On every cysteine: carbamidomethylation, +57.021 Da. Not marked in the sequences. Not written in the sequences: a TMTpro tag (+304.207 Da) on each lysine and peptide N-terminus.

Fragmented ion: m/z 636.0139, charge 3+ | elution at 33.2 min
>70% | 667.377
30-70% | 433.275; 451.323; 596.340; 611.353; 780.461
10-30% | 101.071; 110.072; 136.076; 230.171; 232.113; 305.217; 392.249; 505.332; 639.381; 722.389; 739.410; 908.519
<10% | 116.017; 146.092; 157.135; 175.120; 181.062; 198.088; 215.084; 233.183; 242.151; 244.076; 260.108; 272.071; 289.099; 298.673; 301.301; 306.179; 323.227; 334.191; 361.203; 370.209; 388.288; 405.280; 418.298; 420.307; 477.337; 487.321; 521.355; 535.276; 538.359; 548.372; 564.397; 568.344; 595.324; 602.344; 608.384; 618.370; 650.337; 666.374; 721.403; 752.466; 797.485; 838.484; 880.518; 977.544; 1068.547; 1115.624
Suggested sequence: QYALQCVQCK [0.99]
Molecular formula: C70[13C]14H138N18[15N]4O23S2 | Error: +5.3 ppm | Bond coverage: 9 of 9 | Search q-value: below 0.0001 | Source protein: Four and a half LIM domains protein 2 (Fhl2, O70433) | Residues: 157-166
Matched peaks: y1 (451.323), y2 (611.353), y2²⁺ (306.179), y3 (739.410), y3²⁺ (370.209), y4 (838.484), b1 (433.275), b2 (596.340), b3 (667.377), b4 (780.461), b5 (908.519), b6 (1068.547), y3-H2O (721.403), y3-NH3 (722.389), a1 (405.280), a2 (568.344), a3 (639.381), a4 (752.466), internal CV-CO (232.113), internal LQ (242.151), internal CV (260.108), internal QC (289.099), imm(Q) (101.071), imm(Y) (136.076), whole tag (305.217)

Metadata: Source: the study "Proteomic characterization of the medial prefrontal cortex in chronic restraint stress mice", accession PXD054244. Material from Mus musculus was analysed. The sample: material: medial prefrontal cortex. The proteins had been digested by trypsin. Spectrometer: Orbitrap Fusion Lumos.